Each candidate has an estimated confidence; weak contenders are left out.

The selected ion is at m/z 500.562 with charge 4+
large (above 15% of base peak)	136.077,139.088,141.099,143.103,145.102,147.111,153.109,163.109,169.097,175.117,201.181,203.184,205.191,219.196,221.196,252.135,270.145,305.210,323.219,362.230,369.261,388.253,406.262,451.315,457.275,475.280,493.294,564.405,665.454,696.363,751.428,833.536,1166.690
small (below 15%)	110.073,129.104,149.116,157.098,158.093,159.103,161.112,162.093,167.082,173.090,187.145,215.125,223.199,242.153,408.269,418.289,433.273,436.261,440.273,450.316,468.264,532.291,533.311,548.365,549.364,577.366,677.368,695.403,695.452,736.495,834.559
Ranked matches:
1. [iTRAQ8plex]-TSPSGK[iTRAQ8plex]PATLK[iTRAQ8plex] [very strong, 99%]
Monoisotopic mass: 1998.2242 Da; Bond coverage: 8 of 10; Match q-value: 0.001; From protein: DNA repair nuclease/redox regulator APEX1 (APEX1, P27695); Residues: 53-63; Order not shown by the fragments: P3-S4, G5-K6
What each peak is: y1 = 451.315; y2 = 564.405; y3 = 665.454; y4 = 736.495; y5 = 833.536; b1 = 406.262; b2 = 493.294; b4 = 677.368; b6 = 1166.690; y5-H2O^2 = 408.269; b2-H2O = 475.280; internal PAT-H2O = 252.135; internal PAT = 270.145; internal SGK[iTRAQ8plex] = 577.366

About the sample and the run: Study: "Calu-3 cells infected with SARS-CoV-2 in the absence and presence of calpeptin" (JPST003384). The sample originates from Homo sapiens. Conditions of this sample: strain: Calu-3; material: cells. Enzyme used for proteolysis: trypsin. Mass spectrometer used: TripleTOF 5600.